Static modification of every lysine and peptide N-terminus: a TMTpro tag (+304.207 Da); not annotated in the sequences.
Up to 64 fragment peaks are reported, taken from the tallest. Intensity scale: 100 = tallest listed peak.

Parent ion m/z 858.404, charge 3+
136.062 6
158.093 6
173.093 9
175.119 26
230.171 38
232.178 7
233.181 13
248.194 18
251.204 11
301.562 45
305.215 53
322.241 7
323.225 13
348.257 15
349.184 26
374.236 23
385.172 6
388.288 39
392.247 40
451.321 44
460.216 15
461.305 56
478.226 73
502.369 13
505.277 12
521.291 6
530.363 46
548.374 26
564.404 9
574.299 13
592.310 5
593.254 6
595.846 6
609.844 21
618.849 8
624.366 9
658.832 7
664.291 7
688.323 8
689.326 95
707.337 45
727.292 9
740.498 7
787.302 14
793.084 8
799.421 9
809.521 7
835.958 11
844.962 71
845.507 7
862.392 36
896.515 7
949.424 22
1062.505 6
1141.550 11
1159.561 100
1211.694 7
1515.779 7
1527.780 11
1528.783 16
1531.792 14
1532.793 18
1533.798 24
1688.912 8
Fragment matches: {"158.093": "y1-NH3", "175.119": "y1", "305.215": "tag ion", "349.184": "y3", "385.172": "PTAD internal", "460.216": "y4-H2O", "478.226": "y4", "505.277": "b2-H3PO4", "593.254": "y5", "658.832": "b6-H3PO4(2+)", "664.291": "y6", "740.498": "PKPL internal", "787.302": "b4-H3PO4", "835.958": "y13-H2O(2+)", "844.962": "y13(2+)", "862.392": "y8", "949.424": "y9", "1062.505": "y10", "1141.550": "y11-H2O", "1159.561": "y11", "1688.912": "y13"}
Shortlist:
  S[Phospho]MS[Phospho]DPKPLSPTADESSR 95%
Chemical formula: C89[13C]14H173N23[15N]4O42P2S | Calculated monoisotopic mass: 2572.1778 Da | Intensity explained: 38% | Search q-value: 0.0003 | Protein match: Protein piccolo (Pclo, Q9QYX7) | Protein positions: 3608-3624 | Protein's organism: Mus musculus | Measured neutral mass: 2572.190 Da

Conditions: Organism(s): Mus musculus. Sample conditions: material: brain. Protease for the digest: trypsin. Mass spectrometer Q Exactive HF, fragmentation HCD.